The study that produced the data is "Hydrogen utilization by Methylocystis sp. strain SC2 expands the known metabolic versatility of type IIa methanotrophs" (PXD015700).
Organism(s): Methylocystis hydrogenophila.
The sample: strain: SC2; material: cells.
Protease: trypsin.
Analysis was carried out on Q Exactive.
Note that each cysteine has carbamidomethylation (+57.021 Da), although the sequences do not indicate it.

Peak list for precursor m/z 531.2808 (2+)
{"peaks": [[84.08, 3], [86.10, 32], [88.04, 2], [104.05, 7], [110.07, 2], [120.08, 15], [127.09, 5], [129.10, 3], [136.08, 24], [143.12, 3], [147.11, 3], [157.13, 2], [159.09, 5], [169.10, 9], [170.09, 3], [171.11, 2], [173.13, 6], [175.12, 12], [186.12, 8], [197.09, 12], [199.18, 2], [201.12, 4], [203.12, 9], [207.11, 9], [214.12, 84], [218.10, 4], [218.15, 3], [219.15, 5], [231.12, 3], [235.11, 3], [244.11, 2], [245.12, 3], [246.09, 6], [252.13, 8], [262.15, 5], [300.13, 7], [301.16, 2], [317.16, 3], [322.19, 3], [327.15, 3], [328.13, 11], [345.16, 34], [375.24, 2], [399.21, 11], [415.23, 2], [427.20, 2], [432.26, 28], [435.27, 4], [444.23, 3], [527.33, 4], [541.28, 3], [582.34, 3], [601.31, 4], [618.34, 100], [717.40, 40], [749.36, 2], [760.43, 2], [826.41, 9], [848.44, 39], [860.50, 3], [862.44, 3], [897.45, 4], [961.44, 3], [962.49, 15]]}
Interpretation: VNMVWGLSR - 99%
Mods: none | Molecular formula: C47H76N14O12S | Monoisotopic mass: 1060.5488 Da | Precursor mass error: -1.6 ppm | Bond coverage: 8 of 8 | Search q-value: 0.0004 | Protein: DUF541 domain-containing protein (EHO51_05475, A0A3G8M2M9) | Precursor neutral mass: 1060.547 Da
What each peak is:
175.12: y1
262.15: y2
375.24: y3
432.26: y4
618.34: y5
717.40: y6
848.44: y7
962.49: y8
214.12: b2
345.16: b3
444.23: b4
245.12: y2-NH3
415.23: y4-NH3
601.31: y5-NH3
301.16: y5-NH3^2
197.09: b2-NH3
327.15: b3-H2O
328.13: b3-NH3
427.20: b4-NH3
186.12: a2
317.16: a3
143.12: int. GL-CO
171.11: int. GL
173.13: int. LS-CO
201.12: int. LS
203.12: int. MV-CO
218.10: int. NM-CO
231.12: int. MV
244.11: int. WG
246.09: int. NM
86.10: L/I immonium
104.05: M immonium
159.09: W immonium